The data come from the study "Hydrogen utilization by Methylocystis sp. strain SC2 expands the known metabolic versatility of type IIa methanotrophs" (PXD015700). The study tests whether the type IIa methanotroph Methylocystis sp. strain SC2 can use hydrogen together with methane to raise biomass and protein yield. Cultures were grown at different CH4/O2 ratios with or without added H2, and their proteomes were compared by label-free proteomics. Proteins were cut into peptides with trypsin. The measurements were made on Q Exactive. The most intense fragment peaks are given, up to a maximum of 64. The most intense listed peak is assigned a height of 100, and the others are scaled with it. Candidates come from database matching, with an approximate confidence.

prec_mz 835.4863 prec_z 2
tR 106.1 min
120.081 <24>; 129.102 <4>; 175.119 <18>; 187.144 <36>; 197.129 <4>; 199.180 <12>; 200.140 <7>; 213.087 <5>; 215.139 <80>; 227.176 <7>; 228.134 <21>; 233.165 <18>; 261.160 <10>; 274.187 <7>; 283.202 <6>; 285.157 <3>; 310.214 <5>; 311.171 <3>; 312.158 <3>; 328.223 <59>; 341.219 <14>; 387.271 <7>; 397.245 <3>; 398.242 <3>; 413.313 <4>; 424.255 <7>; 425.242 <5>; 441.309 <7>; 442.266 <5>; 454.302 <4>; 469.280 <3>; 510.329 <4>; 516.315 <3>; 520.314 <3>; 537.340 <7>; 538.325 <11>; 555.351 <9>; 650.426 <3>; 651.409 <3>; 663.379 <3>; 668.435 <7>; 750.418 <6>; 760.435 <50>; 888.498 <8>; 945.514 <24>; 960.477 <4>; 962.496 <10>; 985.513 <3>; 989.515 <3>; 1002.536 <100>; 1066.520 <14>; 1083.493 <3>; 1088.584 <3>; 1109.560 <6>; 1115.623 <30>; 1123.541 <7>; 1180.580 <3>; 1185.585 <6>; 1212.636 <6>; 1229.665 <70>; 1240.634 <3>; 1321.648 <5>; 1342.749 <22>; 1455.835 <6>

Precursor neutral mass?
A neutral mass of 1668.958 Da follows from (m/z − 1.00728) × 2.

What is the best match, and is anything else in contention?
TLLINLGGQPFEIVR (very high)

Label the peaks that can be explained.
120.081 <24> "imm(F)"; 129.102 <4> "?"; 175.119 <18> "y1"; 187.144 <36> "a2"; 197.129 <4> "b2-H2O"; 199.180 <12> "internal LL-CO"; 200.140 <7> "internal IN-CO"; 213.087 <5> "?"; 215.139 <80> "b2"; 227.176 <7> "internal LL"; 228.134 <21> "internal IN"; 233.165 <18> "?"; 261.160 <10> "?"; 274.187 <7> "y2"; 283.202 <6> "?"; 285.157 <3> "internal NLG"; 310.214 <5> "b3-H2O"; 311.171 <3> "?"; 312.158 <3> "?"; 328.223 <59> "b3"; 341.219 <14> "internal LIN"; 387.271 <7> "y3"; 397.245 <3> "?"; 398.242 <3> "internal INLG"; 413.313 <4> "a4"; 424.255 <7> "?"; 425.242 <5> "?"; 441.309 <7> "b4"; 442.266 <5> "?"; 454.302 <4> "internal LLIN"; 469.280 <3> "?"; 510.329 <4> "?"; 516.315 <3> "y4"; 520.314 <3> "?"; 537.340 <7> "b5-H2O"; 538.325 <11> "b5-NH3"; 555.351 <9> "b5"; 650.426 <3> "b6-H2O"; 651.409 <3> "b6-NH3"; 663.379 <3> "y5"; 668.435 <7> "b6"; 750.418 <6> "?"; 760.435 <50> "y6"; 888.498 <8> "y7"; 945.514 <24> "y8"; 960.477 <4> "?"; 962.496 <10> "?"; 985.513 <3> "y9-NH3"; 989.515 <3> "?"; 1002.536 <100> "y9"; 1066.520 <14> "?"; 1083.493 <3> "?"; 1088.584 <3> "?"; 1109.560 <6> "?"; 1115.623 <30> "y10"; 1123.541 <7> "?"; 1180.580 <3> "?"; 1185.585 <6> "?"; 1212.636 <6> "y11-NH3"; 1229.665 <70> "y11"; 1240.634 <3> "?"; 1321.648 <5> "?"; 1342.749 <22> "y12"; 1455.835 <6> "y13"

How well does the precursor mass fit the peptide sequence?
theoretical_mz=835.4854; error=+1.1 ppm.

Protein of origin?
Deoxyuridine 5'-triphosphate nucleotidohydrolase (dut, A0A3G8M5V3, Methylocystis rosea), residues 96 to 110.

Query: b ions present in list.
b2, b3, b4, b5 and b6.

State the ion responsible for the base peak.
The m/z 1002.536 peak is y9, meaning the last 9 residues (GGQPFEIVR), charge 1+.